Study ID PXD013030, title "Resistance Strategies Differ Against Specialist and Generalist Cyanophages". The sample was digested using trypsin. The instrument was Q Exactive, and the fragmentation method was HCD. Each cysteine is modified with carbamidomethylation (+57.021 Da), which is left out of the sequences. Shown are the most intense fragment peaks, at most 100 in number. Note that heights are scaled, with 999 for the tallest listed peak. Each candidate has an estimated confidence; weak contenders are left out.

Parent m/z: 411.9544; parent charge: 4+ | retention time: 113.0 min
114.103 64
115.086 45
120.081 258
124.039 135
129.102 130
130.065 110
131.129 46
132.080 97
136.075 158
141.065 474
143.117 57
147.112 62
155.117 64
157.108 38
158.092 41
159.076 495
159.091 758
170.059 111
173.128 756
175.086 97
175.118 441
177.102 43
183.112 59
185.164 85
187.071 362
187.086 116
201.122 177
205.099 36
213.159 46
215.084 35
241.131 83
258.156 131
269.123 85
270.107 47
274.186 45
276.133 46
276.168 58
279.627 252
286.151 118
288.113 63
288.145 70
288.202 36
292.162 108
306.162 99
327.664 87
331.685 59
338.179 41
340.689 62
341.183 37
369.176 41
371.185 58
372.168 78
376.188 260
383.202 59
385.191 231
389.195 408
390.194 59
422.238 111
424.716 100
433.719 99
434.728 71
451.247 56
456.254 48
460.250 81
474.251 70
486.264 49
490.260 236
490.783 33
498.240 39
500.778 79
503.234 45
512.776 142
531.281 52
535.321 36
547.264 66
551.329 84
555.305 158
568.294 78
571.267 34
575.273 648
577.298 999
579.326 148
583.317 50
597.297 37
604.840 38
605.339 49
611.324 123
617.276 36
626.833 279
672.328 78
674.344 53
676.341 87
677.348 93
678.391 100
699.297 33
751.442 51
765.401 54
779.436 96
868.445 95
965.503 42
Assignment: unassigned
Observed mass: 1643.788 Da